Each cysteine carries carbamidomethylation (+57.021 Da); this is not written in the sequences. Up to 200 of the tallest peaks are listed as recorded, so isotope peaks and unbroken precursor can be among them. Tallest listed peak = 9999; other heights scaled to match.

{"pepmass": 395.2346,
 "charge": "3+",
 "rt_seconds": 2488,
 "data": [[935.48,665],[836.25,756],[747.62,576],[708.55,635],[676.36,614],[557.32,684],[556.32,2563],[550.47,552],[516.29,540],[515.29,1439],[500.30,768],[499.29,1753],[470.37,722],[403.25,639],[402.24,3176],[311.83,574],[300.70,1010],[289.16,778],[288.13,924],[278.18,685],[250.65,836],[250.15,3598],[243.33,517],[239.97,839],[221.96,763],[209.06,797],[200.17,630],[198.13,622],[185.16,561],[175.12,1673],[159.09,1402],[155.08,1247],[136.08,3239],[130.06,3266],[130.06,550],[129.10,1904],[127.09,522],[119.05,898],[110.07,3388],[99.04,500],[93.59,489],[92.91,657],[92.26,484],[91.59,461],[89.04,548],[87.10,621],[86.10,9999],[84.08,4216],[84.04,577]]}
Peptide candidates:
1) KVTWIGPGGIR (near certain, 99%)
Calculated mass: 1182.6873 Da; Bonds covered: 5 of 10; Protein: TniQ domain-containing protein (NITMOv2_0117, A0A0K2G7H6); Neutral mass: 1182.682 Da; Order not fixed by the main ion series: K1-W4, G8-I10
Marked peaks:
84.08: K-NH3 immonium
86.10: L/I immonium
87.10: L/I immonium 13C
127.09: int(GP-CO)
155.08: int(GP)
159.09: W immonium
175.12: y1
200.17: a2
250.15: y5++
250.65: y5++ 13C
288.13: int(TW)
402.24: y4
403.25: y4 13C
499.29: y5
500.30: y5 13C
515.29: b4
516.29: b4 13C
556.32: y6
557.32: y6 13C

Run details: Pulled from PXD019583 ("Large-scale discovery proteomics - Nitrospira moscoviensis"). Species sampled: Nitrospira moscoviensis. The proteins underwent trypsin digestion. The peptides were measured on Q Exactive.